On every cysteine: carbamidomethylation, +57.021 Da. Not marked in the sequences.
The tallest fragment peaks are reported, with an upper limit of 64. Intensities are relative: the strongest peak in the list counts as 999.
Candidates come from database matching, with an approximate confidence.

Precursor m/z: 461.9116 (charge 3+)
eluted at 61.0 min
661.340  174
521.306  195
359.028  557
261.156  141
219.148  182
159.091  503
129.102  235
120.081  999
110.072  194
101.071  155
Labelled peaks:
y2 261.156
y4 521.306
b5 661.340
y1-H2O 129.102
Q immonium 101.071
F immonium 120.081
Best match: TRFQQMAFLNK
Certainty: strong
Elemental formula: C62H98N18O16S
Intensity explained: 57%
Cleavages seen: 3 of 10
Residues whose order the peaks leave open: T1-Q5, M6-A7, F8-L9, N10-K11

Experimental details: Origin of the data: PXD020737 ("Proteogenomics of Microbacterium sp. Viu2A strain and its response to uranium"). Taxonomy: Microbacterium sp. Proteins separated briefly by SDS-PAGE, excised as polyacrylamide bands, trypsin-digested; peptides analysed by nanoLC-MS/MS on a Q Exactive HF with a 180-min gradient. Conditions of this sample: strain: Viu2A. For digestion, trypsin was used. MS instrument: Q Exactive HF.